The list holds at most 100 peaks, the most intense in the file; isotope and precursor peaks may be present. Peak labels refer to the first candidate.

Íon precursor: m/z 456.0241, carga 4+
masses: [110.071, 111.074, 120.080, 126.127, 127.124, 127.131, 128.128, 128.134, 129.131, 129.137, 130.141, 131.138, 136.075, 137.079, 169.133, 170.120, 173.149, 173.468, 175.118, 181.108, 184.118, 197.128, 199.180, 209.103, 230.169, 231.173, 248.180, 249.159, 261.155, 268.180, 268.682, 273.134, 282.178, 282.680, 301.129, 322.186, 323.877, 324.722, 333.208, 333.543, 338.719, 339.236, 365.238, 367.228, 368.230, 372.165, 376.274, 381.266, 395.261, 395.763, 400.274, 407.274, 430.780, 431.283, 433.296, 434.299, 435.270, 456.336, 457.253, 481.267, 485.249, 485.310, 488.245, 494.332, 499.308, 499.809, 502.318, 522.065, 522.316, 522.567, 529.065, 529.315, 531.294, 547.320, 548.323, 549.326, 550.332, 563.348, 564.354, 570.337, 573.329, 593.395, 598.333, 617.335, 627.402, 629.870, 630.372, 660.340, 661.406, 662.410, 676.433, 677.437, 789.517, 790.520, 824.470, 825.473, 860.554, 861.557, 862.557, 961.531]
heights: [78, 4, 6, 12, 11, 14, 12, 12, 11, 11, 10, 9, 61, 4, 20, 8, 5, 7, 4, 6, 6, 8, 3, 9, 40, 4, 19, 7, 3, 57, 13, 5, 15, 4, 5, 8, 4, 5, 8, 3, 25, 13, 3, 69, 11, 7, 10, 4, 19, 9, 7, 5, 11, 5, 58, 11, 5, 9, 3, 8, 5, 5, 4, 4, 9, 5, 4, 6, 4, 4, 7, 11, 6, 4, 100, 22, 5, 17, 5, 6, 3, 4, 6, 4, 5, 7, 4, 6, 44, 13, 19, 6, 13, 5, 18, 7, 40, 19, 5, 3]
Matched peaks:
ion	m/z
y1	376.27
y2	433.30
y3	548.32
y4	661.41
y5	824.47
y6	961.53
y6 2+	481.27
y8 2+	573.33
y9 2+	629.87
b1	367.23
b1 2+	184.12
b3	563.35
b3 2+	282.18
b4	676.43
b4 2+	338.72
b5	789.52
b5 2+	395.26
b6	860.55
b6 2+	430.78
b7 2+	499.31
b7 3+	333.21
y3-NH3	531.29
a1	339.24
int(PV-CO)	169.13
int(AH-CO)	181.11
int(PV)	197.13
int(AH)	209.10
int(HY-CO)	273.13
int(HY)	301.13
int(IAH)	322.19
int(AHY)	372.17
int(IIAH)	435.27
int(IAHY)	485.25
int(PVIIA)	494.33
immonium H	110.07
immonium Y	136.08
intact tag	230.17
reporter	126.13
reporter	127.12
reporter	127.13
reporter	128.13
reporter	128.13
reporter	129.13
reporter	129.14
reporter	130.14
reporter	131.14
immonium H 13C	111.07
immonium Y 13C	137.08
intact tag 13C	231.17
b3 2+ 13C	282.68
b7 3+ 13C	333.54
b1 13C	368.23
b5 2+ 13C	395.76
b6 2+ 13C	431.28
y2 13C	434.30
b7 2+ 13C	499.81
y3 13C	549.33
y3 13C2	550.33
b3 13C	564.35
y9 2+ 13C	630.37
y4 13C	662.41
b4 13C	677.44
b5 13C	790.52
y5 13C	825.47
b6 13C	861.56
b6 13C2	862.56
ID: (tmt)-HPVIIAHYIN(deam)GK(tmt)
Match confidence: 99%
Mods: a TMT 6/10/11-plex tag on the N-terminus, deamidation on N10 and a TMT 6/10/11-plex tag on K12 | Molecular formula: C80[13C]8H139N19[15N]2O20 | Mass error: -2.3 ppm | Protein match: Large ribosomal subunit protein mL43 (CTHT_0025660, G0S614) | Residues: 69-80 | Protein's organism: Chaetomium thermophilum | Precursor neutral mass: 1820.067 Da | Residues the ladder does not order: P2-V3

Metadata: This one is from Thermochaetoides thermophila. Sample details: strain: CGMCC 3.17990; material: mycelium; medium: CCM medium; time: 3 days growth; temperature: 30, 50 and 55 °C mixed in one TMT set; fraction: 14. The digestion used trypsin. Instrument = Q Exactive Plus; fragmentation = HCD.